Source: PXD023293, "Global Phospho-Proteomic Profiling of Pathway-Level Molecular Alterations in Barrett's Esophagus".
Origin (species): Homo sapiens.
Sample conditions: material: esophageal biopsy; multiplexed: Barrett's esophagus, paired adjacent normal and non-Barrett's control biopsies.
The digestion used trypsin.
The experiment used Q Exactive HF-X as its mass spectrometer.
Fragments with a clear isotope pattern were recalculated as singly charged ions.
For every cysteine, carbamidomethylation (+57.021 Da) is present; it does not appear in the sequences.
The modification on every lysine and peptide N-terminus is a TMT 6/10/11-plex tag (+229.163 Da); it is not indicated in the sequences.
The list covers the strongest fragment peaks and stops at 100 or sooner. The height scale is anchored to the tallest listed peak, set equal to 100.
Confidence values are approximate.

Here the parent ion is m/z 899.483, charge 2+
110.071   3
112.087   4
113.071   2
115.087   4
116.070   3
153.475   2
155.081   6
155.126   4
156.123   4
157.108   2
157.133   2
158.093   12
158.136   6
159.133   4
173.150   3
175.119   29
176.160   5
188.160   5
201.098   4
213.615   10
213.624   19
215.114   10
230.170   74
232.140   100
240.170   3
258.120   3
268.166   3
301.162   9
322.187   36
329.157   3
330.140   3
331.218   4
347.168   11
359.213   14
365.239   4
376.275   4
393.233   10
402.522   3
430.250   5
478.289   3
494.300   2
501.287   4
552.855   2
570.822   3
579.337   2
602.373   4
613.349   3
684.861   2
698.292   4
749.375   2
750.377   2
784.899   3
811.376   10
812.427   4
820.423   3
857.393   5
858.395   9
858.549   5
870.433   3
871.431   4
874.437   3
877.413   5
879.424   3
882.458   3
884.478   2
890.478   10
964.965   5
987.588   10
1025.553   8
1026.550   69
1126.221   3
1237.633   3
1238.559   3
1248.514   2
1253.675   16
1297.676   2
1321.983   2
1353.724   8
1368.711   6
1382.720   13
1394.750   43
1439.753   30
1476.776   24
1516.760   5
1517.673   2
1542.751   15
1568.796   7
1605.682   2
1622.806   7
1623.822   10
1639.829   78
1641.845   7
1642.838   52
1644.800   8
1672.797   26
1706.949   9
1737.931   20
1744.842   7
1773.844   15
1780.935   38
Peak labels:
| m/z | ion |
|---|---|
| 175.119 | y1 +R |
| 322.187 | y2 +F |
| 698.292 | y5 +CSE |
| 811.376 | y6 +I |
| 1297.676 | y8 +KE |
| 1368.711 | y9 +A |
| 684.861 | y9++ |
| 1439.753 | y10 +A |
| 359.213 | b1 +E |
| 430.250 | b2 +A |
| 501.287 | b3 +A |
| 858.549 | b4 +K |
| 987.588 | b5 +E |
| 494.300 | b5++ |
| 1476.776 | b9 |
| 812.427 | b10++ +F |
| 157.108 | y1-H2O |
| 158.093 | y1-NH3 |
| 331.218 | a1 |
| 890.478 | prec-H2O++ |
| 112.087 | imm R-NH3 |
| 230.170 | cleaved tag |
Best match: EAAKEICSEFR 99%
Modified residues: only the fixed ones
Matched intensity: 27%
Cleavages seen: 8 of 10
Order not fixed by the main ion series: C7-E9